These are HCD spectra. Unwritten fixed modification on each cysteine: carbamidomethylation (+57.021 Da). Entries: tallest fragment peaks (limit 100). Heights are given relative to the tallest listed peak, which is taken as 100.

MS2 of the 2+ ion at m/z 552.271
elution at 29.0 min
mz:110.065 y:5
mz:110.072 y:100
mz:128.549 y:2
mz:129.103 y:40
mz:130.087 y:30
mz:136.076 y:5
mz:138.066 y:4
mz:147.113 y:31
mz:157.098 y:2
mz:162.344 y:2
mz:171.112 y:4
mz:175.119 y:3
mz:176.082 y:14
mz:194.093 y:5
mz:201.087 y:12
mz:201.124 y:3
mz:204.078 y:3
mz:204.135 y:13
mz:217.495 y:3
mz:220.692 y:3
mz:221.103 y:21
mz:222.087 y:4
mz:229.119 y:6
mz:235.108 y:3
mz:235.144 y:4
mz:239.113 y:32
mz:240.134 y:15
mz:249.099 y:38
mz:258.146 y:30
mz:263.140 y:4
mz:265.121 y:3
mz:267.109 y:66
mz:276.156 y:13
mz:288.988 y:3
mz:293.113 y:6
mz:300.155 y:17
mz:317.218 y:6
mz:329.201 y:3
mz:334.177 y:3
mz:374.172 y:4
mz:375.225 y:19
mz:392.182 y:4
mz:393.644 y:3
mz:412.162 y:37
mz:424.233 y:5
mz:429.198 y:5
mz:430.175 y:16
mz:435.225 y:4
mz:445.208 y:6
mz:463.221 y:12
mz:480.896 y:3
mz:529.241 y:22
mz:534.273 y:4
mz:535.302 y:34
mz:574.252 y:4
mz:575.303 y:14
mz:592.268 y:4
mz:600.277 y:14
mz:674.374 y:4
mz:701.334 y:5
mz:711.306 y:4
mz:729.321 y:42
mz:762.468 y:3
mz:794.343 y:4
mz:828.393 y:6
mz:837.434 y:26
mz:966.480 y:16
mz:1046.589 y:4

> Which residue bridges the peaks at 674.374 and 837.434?
They sit 163.060 apart, and that matches tyrosine (Y) (residue mass 163.063).

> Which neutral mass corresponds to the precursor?
Computed: 1102.527 Da. Method: (m/z − 1.00728) × 2.

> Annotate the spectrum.
  147.113 y1
  276.156 y2
  375.225 y3
  575.303 y5
  674.374 y6
  837.434 y7
  966.480 y8
  267.109 b2
  430.175 b3
  529.241 b4
  265.121 b4 2+
  600.277 b5
  729.321 b6
  828.393 b7
  129.103 y1-H2O
  130.087 y1-NH3
  258.146 y2-H2O
  249.099 b2-H2O
  412.162 b3-H2O
  711.306 b6-H2O
  239.113 a2
  171.112 VA internal
  201.087 AE internal
  201.124 EV-CO internal
  229.119 EV internal
  235.144 YV-CO internal
  263.140 YV internal
  293.113 EY internal
  300.155 VAE internal
  334.177 YVA internal
  374.172 EYV-H2O internal
  392.182 EYV internal
  429.198 AEVE internal
  463.221 EYVA internal
  110.072 immonium H
  136.076 immonium Y

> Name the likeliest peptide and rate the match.
- HEYVAEVEK | confident

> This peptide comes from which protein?
Hematopoietic lineage cell-specific protein (HCLS1, P14317), residues 101 to 109.

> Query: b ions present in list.
b2, b3, b4, b5, b6 and b7.